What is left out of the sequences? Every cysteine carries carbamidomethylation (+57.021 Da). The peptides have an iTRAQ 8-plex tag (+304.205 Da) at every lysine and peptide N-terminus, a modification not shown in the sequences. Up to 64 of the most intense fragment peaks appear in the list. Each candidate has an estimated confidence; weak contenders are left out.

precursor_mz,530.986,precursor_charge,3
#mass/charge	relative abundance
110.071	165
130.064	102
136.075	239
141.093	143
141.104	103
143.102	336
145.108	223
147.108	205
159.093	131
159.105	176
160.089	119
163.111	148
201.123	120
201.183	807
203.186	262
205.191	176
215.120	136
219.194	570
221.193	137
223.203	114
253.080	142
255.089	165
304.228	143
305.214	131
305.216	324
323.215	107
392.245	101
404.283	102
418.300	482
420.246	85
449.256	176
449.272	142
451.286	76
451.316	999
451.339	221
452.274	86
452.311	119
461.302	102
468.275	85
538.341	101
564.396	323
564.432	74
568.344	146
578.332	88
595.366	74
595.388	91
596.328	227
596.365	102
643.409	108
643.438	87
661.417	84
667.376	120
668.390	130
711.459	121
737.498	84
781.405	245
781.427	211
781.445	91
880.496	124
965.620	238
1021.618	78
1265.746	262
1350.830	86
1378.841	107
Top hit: SGFANVFIK
Conf.: confident, 99%
Next best: none
Modified residues: only the fixed ones | Elemental formula: C61[13C]14H119N17[15N]2O18 | Calculated mass: 1589.9391 Da | Cleavages seen: 8 of 8 | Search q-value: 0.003 | Observed mass: 1589.936 Da | Order not shown by the fragments: none
Fragment ions: 305.214 [whole tag], 392.245 [b1], 449.272 [b2], 451.316 [y1], 564.396 [y2], 568.344 [a3], 578.332 [b3-H2O], 596.328 [b3], 667.376 [b4], 711.459 [y3], 781.405 [b5], 880.496 [b6]

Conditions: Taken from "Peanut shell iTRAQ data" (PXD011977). The sample comes from Arachis hypogaea. Sample details: run type: fraction series; material: shell; extract: high-pH reversed-phase peptide fraction; itraq channels: mixed treatment conditions. Peptides were generated by digestion with trypsin. What were the spectra measured on? TripleTOF 5600.